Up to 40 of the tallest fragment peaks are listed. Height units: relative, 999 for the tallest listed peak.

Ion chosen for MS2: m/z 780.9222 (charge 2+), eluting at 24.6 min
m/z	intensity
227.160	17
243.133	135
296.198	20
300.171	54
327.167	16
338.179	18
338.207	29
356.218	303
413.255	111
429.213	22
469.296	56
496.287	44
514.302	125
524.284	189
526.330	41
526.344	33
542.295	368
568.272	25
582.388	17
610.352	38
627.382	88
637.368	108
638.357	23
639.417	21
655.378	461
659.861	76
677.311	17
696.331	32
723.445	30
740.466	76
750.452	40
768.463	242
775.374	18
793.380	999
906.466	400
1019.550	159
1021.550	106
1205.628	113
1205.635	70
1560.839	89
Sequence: EILWLLPQTEYR (0.99)
Modifications: none | Elemental formula: C74H113N17O20 | Precursor mass error: -3.2 ppm | Share of listed intensity explained: 89% | Bonds covered: 8 of 11 | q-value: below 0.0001 | Source protein: Polyprenyl synthetase (Amuc_1597, B2ULN0) | Position in protein: 305-316 | Neutral mass: 1559.830 Da
Fragment matches:
mz,ion
243.133,b2
300.171,LW internal
327.167,PQT internal
338.179,y2
338.207,b3-H2O
356.218,b3
413.255,ILW internal
514.302,a4
524.284,b4-H2O
542.295,b4
568.272,y4
627.382,a5
637.368,b5-H2O
655.378,b5
659.861,y10²⁺
696.331,y5
740.466,a6
750.452,b6-H2O
768.463,b6
775.374,y6-H2O
793.380,y6
906.466,y7
1019.550,y8
1205.628,y9
1560.839,prec

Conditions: Material from Akkermansia muciniphila ATCC BAA-835 was analysed. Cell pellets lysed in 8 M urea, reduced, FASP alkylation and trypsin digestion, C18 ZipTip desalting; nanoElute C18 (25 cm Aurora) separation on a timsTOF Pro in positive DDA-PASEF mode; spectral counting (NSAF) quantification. The digest was prepared with trypsin. The data come from timsTOF Pro.